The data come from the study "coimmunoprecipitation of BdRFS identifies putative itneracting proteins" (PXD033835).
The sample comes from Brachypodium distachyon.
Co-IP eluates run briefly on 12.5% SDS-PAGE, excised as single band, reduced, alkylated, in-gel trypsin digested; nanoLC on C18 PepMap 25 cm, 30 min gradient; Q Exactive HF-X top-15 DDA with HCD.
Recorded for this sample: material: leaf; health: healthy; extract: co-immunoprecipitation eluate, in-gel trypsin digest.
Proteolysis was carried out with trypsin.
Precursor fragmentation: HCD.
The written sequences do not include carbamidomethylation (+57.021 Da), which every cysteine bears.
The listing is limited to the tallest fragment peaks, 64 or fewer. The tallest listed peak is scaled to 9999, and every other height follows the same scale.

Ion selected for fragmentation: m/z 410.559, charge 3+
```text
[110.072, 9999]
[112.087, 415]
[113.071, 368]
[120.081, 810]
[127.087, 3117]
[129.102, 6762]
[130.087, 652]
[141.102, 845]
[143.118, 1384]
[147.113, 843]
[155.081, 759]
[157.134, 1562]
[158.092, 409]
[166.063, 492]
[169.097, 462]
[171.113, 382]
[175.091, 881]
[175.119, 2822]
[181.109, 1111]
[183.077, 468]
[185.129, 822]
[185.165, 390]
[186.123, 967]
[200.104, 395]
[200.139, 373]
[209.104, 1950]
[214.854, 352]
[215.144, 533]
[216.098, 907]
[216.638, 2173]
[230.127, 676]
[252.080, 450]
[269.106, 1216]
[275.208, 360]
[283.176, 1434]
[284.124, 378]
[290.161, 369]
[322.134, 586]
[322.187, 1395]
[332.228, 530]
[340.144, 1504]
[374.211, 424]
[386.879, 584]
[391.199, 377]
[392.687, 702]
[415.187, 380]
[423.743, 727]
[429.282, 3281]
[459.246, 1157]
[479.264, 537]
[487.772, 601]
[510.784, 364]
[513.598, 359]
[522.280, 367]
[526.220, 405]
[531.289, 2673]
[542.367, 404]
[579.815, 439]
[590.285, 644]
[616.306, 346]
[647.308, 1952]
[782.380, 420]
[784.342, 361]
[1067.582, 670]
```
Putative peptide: APSQVVTDTRR (confidence 99%)
Molecular formula: C50H88N18O18 | Intensity explained: 19% | Backbone bonds with an ion: 7 of 10 | Protein match: Subtilisin-like protease (BRADI_2g51440v3, A0A0Q3N0I0) | Position in protein: 529-539 | Organism: Brachypodium distachyon | Order not fixed by the main ion series: V6-D8, T9-R10
Marked peaks:
  112.09 imm(R-NH3)
  141.10 a2
  158.09 y1-NH3
  169.10 b2
  175.12 y1
  216.64 y3 2+
  374.21 y6 2+
  386.88 y10 3+
  423.74 y7 2+
  479.26 y8-NH3 2+
  487.77 y8 2+
  522.28 y9-H2O 2+
  531.29 y9 2+
  579.82 y10 2+
Probably co-isolated: IAQGAKPGEGGQLPGKK [z=4] - y1 147.11, b2 185.13, y2 275.21, y3 332.23, y4 429.28, y5 542.37, y11 1067.58